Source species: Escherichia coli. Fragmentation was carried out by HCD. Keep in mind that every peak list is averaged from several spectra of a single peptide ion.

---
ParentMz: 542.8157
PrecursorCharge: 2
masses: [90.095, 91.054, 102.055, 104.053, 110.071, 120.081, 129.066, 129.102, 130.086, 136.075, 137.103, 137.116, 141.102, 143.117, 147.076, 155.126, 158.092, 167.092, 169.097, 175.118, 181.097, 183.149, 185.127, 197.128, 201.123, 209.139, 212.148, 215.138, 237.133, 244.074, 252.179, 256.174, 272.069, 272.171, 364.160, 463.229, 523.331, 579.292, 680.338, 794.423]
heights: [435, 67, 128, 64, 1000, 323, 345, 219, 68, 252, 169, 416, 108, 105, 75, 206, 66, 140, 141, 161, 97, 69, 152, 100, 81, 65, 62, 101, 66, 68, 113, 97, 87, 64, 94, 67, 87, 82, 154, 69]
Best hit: PEHVVPAVTK[Label:13C(6)15N(2)]
Confidence: almost certain
Molecular formula: C43[13C]6H81N11[15N]2O14; Monoisotopic mass: 1083.6168 Da; Bond coverage: 5 of 9; Protein: Oligopeptidase A (prlC, P27298); Position in protein: 19-28; Protein's organism: Escherichia coli; Order not shown by the fragments: P1-H3, P6-V8
Ion assignments:
y1: 155.13
y2: 256.17
y5: 523.33
b3: 364.16
b4: 463.23
y1-H2O: 137.12
immonium E: 102.06
immonium H: 110.07